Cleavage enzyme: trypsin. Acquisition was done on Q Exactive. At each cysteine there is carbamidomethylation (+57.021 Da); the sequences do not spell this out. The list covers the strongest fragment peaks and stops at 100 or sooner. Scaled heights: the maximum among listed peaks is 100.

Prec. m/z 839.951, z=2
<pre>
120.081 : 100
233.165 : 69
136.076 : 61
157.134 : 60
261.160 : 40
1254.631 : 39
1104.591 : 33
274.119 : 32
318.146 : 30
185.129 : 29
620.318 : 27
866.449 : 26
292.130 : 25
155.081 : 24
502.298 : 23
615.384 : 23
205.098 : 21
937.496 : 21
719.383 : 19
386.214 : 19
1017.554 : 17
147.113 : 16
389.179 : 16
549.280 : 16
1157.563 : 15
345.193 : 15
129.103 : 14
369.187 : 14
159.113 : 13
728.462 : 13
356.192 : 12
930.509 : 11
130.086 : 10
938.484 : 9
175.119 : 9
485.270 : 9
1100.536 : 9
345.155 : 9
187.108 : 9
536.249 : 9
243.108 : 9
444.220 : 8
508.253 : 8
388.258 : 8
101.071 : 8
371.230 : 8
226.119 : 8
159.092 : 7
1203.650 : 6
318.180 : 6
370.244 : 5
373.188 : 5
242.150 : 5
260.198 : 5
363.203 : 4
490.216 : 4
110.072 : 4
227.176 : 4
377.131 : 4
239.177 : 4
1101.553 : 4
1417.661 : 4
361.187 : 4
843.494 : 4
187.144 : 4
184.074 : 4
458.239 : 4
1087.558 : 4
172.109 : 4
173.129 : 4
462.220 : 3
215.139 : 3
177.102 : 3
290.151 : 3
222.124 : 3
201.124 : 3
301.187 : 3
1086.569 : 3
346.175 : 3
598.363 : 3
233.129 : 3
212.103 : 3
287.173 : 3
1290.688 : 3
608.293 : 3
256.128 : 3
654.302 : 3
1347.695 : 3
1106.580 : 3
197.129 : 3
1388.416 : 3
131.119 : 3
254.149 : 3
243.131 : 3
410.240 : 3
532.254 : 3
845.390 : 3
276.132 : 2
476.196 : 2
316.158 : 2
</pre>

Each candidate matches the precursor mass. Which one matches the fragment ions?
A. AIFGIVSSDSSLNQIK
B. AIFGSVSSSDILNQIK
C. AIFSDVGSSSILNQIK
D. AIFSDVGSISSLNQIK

Selected: B, AIFGSVSSSDILNQIK. In terms of matched b and y ions, the counts are 8 for A, 14 for B, 8 for C and 7 for D.

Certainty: confident, 99%
Peaks accounted for: 101.071 (Q immonium) | 120.081 (F immonium) | 129.103 (y1-H2O) | 130.086 (y1-NH3) | 147.113 (y1) | 157.134 (a2) | 185.129 (b2) | 260.198 (y2) | 274.119 (internal FGS-H2O) | 292.130 (internal FGS) | 318.180 (internal IFG) | 356.192 (internal LNQ) | 370.244 (y3-H2O) | 371.230 (y3-NH3) | 377.131 (internal SSSD) | 388.258 (y3) | 458.239 (b5-H2O) | 485.270 (y4-NH3) | 502.298 (y4) | 598.363 (y5-NH3) | 615.384 (y5) | 728.462 (y6) | 843.494 (y7) | 930.509 (y8) | 1017.554 (y9) | 1086.569 (y10-H2O) | 1087.558 (y10-NH3) | 1104.591 (y10) | 1203.650 (y11) | 1290.688 (y12) | 1347.695 (y13)